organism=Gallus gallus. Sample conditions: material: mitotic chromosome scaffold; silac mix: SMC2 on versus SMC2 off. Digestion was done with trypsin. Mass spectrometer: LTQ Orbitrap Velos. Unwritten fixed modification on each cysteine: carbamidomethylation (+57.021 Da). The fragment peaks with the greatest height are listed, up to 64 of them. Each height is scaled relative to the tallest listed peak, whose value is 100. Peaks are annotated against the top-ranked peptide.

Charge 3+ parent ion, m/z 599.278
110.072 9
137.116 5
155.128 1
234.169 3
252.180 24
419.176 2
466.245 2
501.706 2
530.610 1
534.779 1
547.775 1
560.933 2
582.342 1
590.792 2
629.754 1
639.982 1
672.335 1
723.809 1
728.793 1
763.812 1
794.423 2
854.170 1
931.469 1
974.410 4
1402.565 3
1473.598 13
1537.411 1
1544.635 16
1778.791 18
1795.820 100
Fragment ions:
110.072	immonium H
137.116	y1-18
155.128	y1
234.169	y2-18
252.180	y2
466.245	y10(2+)
501.706	b8(2+)
534.779	y11(2+)
560.933	y16(3+)
728.793	b14-17(2+)
763.812	b15-18(2+)
794.423	y9
931.469	y10
1402.565	b13
1473.598	b14
1544.635	b15
1795.820	parent
Call: DSNHHHHHNASAGAAPK(+8)
ID confidence: 0.90
Close rivals: -
Modifications: a heavy SILAC label on K17 | Molecular formula: C67[13C]6H106N28[15N]2O24 | Theoretical neutral mass: 1794.8138 Da